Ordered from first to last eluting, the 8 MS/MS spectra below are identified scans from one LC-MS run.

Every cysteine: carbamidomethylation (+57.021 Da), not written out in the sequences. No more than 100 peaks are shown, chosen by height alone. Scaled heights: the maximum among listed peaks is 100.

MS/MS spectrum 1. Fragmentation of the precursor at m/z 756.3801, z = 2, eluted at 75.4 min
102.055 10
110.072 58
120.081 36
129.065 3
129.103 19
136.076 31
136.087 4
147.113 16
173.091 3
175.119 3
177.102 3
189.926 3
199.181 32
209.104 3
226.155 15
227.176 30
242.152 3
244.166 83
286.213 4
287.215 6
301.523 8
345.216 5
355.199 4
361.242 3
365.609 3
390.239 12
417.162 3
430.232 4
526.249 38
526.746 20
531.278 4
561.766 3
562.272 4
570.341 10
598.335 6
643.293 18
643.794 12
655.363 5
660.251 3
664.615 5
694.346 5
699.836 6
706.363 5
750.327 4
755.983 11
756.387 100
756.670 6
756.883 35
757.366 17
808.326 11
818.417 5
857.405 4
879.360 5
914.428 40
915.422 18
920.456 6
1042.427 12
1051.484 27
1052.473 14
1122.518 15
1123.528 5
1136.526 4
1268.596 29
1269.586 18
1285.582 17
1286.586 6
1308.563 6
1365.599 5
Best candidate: LLYAHGYYTGEPK
Confidence in the match: high
Next best: nothing close
Modified residues: none
Chemical formula: C72H102N16O20
Matched intensity: 62%
Backbone bonds with an ion: 11 of 12
Order taken from the database: G10-E11
Fragment annotation: immonium E at 102.055; immonium H at 110.072; y1-H2O at 129.103; immonium Y at 136.076; y1 at 147.113; a2 at 199.181; int AH at 209.104; y2-H2O at 226.155; b2 at 227.176; y2 at 244.166; y3-H2O at 355.199; b3 at 390.239; y4 at 430.232; y9++ at 526.249; y9++ isotope at 526.746; y5 at 531.278; y10++ at 561.766; y10++ isotope at 562.272; a5 at 570.341; b5 at 598.335; y11++ at 643.293; y11++ isotope at 643.794; b6 at 655.363; y6 at 694.346; y12++ at 699.836; b7 at 818.417; y7 at 857.405; y8 at 914.428; y9 at 1051.484; y10 at 1122.518; y10 isotope at 1123.528; b11 at 1268.596; y11 at 1285.582; y11 isotope at 1286.586

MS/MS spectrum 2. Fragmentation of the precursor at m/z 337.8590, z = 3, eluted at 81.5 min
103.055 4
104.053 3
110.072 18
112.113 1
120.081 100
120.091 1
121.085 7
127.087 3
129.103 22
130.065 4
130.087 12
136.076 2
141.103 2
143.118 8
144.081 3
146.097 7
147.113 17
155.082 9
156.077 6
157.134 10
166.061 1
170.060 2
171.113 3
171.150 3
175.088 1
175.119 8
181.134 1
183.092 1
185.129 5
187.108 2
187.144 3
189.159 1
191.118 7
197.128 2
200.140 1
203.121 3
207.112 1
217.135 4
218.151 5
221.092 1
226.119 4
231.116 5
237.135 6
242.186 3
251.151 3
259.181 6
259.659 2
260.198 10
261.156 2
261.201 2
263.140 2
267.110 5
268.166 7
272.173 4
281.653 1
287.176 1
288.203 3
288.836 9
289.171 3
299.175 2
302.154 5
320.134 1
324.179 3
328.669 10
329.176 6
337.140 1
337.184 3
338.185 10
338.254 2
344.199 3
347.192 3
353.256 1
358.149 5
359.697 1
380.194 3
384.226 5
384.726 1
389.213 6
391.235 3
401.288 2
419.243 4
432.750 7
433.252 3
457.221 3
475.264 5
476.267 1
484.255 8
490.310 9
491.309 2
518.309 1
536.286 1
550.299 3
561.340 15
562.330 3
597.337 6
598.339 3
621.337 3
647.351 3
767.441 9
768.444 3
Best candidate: FPGLLHEAK
Confidence in the match: high
Next best: nothing close
Modified residues: none
Chemical formula: C48H74N12O12
Matched intensity: 56%
Backbone bonds with an ion: 8 of 8
Order taken from the database: none
Fragment annotation: immonium H at 110.072; immonium F at 120.081; immonium F isotope at 121.085; int PG-CO at 127.087; y1-H2O at 129.103; y1-NH3 at 130.087; int GL-CO at 143.118; y1 at 147.113; int PG at 155.082; int GL at 171.113; y2-H2O at 200.140; a2 at 217.135; y2 at 218.151; int LH at 251.151; int HE at 267.110; int PGL at 268.166; y8+++ at 288.836; y8+++ isotope at 289.171; y5++ at 299.175; b3 at 302.154; y3-H2O at 329.176; y3 at 347.192; int LHE at 380.194; y7++ at 384.226; y7++ isotope at 384.726; y8++ at 432.750; y8++ isotope at 433.252; y4 at 484.255; int PGLLH at 518.309; y5 at 597.337; y5 isotope at 598.339; int PGLLHE at 647.351; y7 at 767.441; y7 isotope at 768.444

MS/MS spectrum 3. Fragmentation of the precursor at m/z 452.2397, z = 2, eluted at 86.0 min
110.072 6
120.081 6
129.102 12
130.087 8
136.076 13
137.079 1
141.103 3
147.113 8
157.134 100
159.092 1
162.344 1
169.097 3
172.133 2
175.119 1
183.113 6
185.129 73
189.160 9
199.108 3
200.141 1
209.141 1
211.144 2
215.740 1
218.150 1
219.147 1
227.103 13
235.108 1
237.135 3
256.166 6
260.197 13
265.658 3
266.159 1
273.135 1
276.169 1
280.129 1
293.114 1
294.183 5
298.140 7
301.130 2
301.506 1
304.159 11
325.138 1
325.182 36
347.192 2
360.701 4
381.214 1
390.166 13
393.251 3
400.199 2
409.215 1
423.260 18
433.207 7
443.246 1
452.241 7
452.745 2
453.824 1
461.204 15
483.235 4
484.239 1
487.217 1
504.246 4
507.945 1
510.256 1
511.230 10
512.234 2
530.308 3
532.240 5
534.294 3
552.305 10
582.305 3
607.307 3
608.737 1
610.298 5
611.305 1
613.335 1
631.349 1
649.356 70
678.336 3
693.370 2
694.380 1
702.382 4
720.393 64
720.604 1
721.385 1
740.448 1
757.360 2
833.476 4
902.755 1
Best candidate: [Gln->pyro-Glu]-QVYHVFK
Confidence in the match: fairly high
Next best: nothing close
Modified residues: cyclisation to pyroglutamate on the N-terminus
Chemical formula: C45H62N10O10
Matched intensity: 18%
Backbone bonds with an ion: 5 of 6
Order taken from the database: Q1-V2
Fragment annotation: immonium H at 110.072; immonium F at 120.081; y1-H2O at 129.102; y1-NH3 at 130.087; immonium Y at 136.076; immonium Y isotope at 137.079; y1 at 147.113; a2 at 183.113; y4++ at 265.658; y4++ isotope at 266.159; y2-H2O at 276.169; y2 at 294.183; y5++ at 347.192; y3 at 393.251; p++ at 452.241; p++ isotope at 452.745; a4 at 483.235; a4 isotope at 484.239; b4 at 511.230; b4 isotope at 512.234; y4 at 530.308; a5 at 582.305; b5 at 610.298; b5 isotope at 611.305; y5 at 693.370; b6 at 757.360

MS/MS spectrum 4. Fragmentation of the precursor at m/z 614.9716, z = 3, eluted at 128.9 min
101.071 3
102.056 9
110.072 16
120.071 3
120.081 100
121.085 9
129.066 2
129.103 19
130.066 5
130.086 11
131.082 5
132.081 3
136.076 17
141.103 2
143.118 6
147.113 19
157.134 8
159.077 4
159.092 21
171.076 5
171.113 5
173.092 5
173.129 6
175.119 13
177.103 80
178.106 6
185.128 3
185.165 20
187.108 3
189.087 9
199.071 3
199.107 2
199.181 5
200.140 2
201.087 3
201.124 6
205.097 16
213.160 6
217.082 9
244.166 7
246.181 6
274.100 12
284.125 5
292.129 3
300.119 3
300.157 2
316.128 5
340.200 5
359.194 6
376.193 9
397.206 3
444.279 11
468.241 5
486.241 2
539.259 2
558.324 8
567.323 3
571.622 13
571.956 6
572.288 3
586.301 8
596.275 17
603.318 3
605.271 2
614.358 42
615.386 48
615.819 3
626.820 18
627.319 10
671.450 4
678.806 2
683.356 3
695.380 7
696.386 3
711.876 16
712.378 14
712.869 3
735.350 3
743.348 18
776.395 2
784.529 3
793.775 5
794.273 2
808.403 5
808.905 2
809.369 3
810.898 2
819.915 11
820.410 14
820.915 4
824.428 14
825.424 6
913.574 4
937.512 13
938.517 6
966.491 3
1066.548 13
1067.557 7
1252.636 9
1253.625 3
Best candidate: GFSEGLWEIEHNPTVK
Confidence in the match: high
Next best: nothing close
Modified residues: none
Chemical formula: C84H123N21O26
Matched intensity: 59%
Backbone bonds with an ion: 13 of 15
Order taken from the database: G1-F2, P13-T14
Fragment annotation: immonium E at 102.056; immonium H at 110.072; immonium F at 120.081; immonium F isotope at 121.085; y1-H2O at 129.103; y1-NH3 at 130.086; int GL-CO at 143.118; y1 at 147.113; immonium W at 159.092; int GL at 171.113; int TV-CO at 173.129; a2 at 177.103; a2 isotope at 178.106; int SE-CO at 189.087; int SE-H2O at 199.071; int PT at 199.107; int TV at 201.124; b2 at 205.097; int SE at 217.082; y2 at 246.181; b3 at 292.129; int EGL at 300.157; int WE at 316.128; y4 at 444.279; y5 at 558.324; y10++ at 626.820; y10++ isotope at 627.319; y11++ at 683.356; y6 at 695.380; y6 isotope at 696.386; y12++ at 711.876; y12++ isotope at 712.378; y13++ at 776.395; y14-H2O++ at 810.898; y14++ at 819.915; y14++ isotope at 820.410; y14++ 2nd isotope at 820.915; y7 at 824.428; y7 isotope at 825.424; y8 at 937.512; y8 isotope at 938.517; y9 at 1066.548; y9 isotope at 1067.557; y10 at 1252.636

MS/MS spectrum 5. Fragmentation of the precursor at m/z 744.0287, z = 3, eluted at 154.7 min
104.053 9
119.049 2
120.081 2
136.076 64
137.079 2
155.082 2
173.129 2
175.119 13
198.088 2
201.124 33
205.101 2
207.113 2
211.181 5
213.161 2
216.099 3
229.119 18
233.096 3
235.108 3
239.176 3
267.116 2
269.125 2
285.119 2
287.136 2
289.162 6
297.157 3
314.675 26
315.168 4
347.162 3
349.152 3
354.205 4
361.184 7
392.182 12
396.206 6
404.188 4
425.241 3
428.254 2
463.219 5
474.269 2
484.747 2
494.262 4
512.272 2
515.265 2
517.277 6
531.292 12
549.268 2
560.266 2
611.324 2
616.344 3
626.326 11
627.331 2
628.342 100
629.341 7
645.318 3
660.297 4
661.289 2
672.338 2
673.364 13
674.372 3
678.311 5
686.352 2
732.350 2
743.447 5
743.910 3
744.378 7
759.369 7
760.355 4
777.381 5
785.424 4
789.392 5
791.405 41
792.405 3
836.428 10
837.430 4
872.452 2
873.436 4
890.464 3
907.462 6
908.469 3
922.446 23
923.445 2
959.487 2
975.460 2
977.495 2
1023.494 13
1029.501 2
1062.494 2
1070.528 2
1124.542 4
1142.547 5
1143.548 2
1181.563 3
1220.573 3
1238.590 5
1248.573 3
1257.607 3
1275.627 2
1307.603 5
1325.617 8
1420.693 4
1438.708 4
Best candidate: IPGEAFAVGSGSSYAYGVLDGGR
Confidence in the match: high
Next best: nothing close
Modified residues: none
Chemical formula: C99H148N26O33
Matched intensity: 23%
Backbone bonds with an ion: 11 of 22
Order taken from the database: I1-A7, G9-S13
Fragment annotation: immonium F at 120.081; immonium Y at 136.076; immonium Y isotope at 137.079; y1 at 175.119; y3 at 289.162; int AVGS at 315.168; y4 at 404.188; y5 at 517.277; y6 at 616.344; y7 at 673.364; y7 isotope at 674.372; b7 at 686.352; b8 at 785.424; y8 at 836.428; y8 isotope at 837.430; y9 at 907.462; y9 isotope at 908.469; y10 at 1070.528; b13-H2O at 1142.547; b13-H2O isotope at 1143.548

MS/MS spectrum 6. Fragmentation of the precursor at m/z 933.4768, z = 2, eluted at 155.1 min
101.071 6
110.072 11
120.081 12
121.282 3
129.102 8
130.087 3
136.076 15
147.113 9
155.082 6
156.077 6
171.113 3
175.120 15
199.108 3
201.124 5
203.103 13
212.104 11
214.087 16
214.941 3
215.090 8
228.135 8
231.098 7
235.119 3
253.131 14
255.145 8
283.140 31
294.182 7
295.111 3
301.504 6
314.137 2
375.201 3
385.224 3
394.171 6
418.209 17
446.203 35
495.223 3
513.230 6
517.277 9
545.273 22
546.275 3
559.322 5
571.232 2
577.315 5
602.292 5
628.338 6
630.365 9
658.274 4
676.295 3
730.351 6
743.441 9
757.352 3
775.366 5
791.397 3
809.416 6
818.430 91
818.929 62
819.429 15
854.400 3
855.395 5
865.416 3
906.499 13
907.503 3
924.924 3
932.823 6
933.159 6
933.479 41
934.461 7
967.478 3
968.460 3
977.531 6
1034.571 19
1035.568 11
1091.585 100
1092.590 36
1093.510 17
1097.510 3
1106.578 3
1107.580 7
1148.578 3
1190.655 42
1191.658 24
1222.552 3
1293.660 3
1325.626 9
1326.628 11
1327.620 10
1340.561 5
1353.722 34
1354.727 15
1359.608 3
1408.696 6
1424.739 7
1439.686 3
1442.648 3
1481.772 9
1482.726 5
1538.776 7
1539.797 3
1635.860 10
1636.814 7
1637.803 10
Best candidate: TEPGGAYVGGAYLAALAER
Confidence in the match: high
Next best: nothing close
Modified residues: none
Chemical formula: C83H128N22O27
Matched intensity: 68%
Backbone bonds with an ion: 15 of 18
Order taken from the database: T1-E2, A15-L16, A17-E18
Fragment annotation: immonium Y at 136.076; int PG at 155.082; y1 at 175.120; a2 at 203.103; int PGG at 212.104; b2 at 231.098; int PGGA at 283.140; y3 at 375.201; int PGGAY at 446.203; b6-H2O at 495.223; b6 at 513.230; int PGGAYV at 545.273; int PGGAYV isotope at 546.275; y5 at 559.322; y6 at 630.365; b7-H2O at 658.274; b7 at 676.295; y7 at 743.441; b8-H2O at 757.352; b8 at 775.366; y17-H2O++ at 809.416; y17++ at 818.430; y17++ isotope at 818.929; y17++ 2nd isotope at 819.429; y8 at 906.499; y8 isotope at 907.503; p++ at 933.479; y9 at 977.531; y10 at 1034.571; y10 isotope at 1035.568; y11 at 1091.585; y11 isotope at 1092.590; y12 at 1190.655; y12 isotope at 1191.658; y13 at 1353.722; y13 isotope at 1354.727; y14 at 1424.739; y15 at 1481.772; y16 at 1538.776; y17 at 1635.860

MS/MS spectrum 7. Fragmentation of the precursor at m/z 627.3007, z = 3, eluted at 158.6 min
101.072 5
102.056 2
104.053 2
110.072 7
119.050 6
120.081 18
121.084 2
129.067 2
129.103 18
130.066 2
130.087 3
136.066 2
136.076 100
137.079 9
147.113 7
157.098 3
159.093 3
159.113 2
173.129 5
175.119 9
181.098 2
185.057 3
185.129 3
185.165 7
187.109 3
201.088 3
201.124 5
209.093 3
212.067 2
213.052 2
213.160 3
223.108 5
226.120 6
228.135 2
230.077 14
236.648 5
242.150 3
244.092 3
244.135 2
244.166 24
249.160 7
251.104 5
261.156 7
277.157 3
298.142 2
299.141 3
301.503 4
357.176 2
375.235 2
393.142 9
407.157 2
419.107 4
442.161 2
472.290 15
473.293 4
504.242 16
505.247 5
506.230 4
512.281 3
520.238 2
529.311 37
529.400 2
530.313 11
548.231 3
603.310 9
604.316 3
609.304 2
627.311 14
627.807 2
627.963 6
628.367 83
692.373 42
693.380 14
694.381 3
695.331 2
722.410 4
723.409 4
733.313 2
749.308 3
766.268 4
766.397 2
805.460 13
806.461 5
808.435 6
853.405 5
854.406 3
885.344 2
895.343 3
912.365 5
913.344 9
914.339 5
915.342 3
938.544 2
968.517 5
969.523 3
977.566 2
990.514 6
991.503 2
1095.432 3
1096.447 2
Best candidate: DNYLQDYYLYGPSLR
Confidence in the match: high
Next best: nothing close
Modified residues: none
Chemical formula: C87H122N20O27
Matched intensity: 48%
Backbone bonds with an ion: 11 of 14
Order taken from the database: D1-N2, Q5-D6, S13-L14
Fragment annotation: immonium Q at 101.072; immonium Y at 136.076; immonium Y isotope at 137.079; int SL-CO at 173.129; y1 at 175.119; int SL at 201.124; b2-H2O at 212.067; b2-NH3 at 213.052; y4-NH3++ at 228.135; b2 at 230.077; y4++ at 236.648; int LQ at 242.150; int QD at 244.092; int YL-CO at 249.160; int YL at 277.157; int LQD at 357.176; y3 at 375.235; b3 at 393.142; int QDY at 407.157; int DYY at 442.161; y4 at 472.290; y4 isotope at 473.293; b4 at 506.230; y5-NH3 at 512.281; int YLQD at 520.238; y5 at 529.311; y5 isotope at 530.313; y6 at 692.373; y6 isotope at 693.380; y6 2nd isotope at 694.381; b6 at 749.308; y7 at 805.460; y7 isotope at 806.461; b7-NH3 at 895.343; y8 at 968.517; y8 isotope at 969.523

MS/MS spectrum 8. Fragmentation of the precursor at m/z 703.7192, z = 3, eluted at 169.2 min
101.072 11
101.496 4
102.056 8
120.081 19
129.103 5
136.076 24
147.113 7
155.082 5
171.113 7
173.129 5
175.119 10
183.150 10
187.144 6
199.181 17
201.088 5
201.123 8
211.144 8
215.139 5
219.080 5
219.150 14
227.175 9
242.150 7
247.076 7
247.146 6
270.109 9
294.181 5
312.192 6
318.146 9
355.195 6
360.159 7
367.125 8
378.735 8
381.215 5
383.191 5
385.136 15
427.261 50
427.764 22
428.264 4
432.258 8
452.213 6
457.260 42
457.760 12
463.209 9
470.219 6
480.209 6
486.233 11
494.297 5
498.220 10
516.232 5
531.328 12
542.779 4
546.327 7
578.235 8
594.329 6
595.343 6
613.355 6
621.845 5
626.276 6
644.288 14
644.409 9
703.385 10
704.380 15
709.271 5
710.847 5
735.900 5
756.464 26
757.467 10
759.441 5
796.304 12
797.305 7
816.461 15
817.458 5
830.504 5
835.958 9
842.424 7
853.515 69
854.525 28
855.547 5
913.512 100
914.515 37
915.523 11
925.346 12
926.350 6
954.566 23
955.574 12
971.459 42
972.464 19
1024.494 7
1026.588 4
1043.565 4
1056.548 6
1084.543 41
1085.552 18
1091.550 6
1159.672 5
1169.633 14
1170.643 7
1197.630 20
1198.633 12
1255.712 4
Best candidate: EGDTIQPLTSITPPLTGQLK
Confidence in the match: high
Next best: nothing close
Modified residues: none
Chemical formula: C93H157N23O32
Matched intensity: 30%
Backbone bonds with an ion: 8 of 19
Order taken from the database: E1-I5, P7-L8, T9-I11, P14-L15, T16-L19
Fragment annotation: immonium Q at 101.072; a1 at 102.056; y1-H2O at 129.103; y1 at 147.113; int PLT-H2O at 294.181; int PLT at 312.192; y7++ at 378.735; b4-H2O at 385.136; y8++ at 427.261; y8++ isotope at 427.764; y8++ 2nd isotope at 428.264; b5-H2O at 498.220; b5 at 516.232; y5 at 546.327; int PPLTGQ at 594.329; int PLTSIT at 613.355; b6-H2O at 626.276; b6 at 644.288; y7 at 756.464; y7 isotope at 757.467; y8 at 853.515; y8 isotope at 854.525; y9 at 954.566; y9 isotope at 955.574; b10-H2O at 1024.494; y12 at 1255.712
Apparently also in the isolation window: WRPISSDEIIPGDIVSIGR (3+, m/z 704.05): y1 at 175.119; y4 at 432.258; y5 at 531.328; y6 at 644.409; y7 at 759.441; y8 at 816.461; y9 at 913.512; b8 at 971.459; b9 at 1084.543; b10 at 1197.630

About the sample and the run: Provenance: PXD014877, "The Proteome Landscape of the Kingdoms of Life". Experimental condition: organism: Gallus gallus; fraction: high-pH fraction 7. Digestion of the proteins employed trypsin. MS2 spectra: HCD, acquired on Q Exactive.